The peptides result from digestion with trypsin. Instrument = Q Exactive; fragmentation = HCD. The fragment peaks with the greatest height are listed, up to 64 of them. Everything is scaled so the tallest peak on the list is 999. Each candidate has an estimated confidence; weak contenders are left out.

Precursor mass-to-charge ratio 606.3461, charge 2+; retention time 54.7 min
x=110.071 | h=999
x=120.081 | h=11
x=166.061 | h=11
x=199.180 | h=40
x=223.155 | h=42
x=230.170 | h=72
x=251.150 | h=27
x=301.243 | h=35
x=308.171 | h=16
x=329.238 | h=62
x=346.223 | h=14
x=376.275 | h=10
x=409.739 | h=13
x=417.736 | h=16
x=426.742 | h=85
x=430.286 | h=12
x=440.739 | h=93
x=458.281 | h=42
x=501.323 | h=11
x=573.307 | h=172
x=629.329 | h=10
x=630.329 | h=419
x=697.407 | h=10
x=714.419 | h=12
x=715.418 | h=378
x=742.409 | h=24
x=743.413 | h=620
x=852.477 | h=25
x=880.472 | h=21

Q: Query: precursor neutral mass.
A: By the relation M = (m/z − 1.00728) × 2, M is 1210.678 Da.

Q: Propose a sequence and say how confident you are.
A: (tmt)-VEDGLHIIS (very strong)

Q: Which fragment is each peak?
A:
- 110.071: imm(H)
- 223.155: internal LH-CO
- 230.170: tag ion
- 251.150: internal LH
- 301.243: a1+
- 308.171: internal GLH
- 329.238: b1+
- 430.286: a2+
- 440.739: b6++
- 458.281: b2+
- 573.307: b3+
- 630.329: b4+
- 715.418: a5+
- 743.413: b5+
- 852.477: a6+
- 880.472: b6+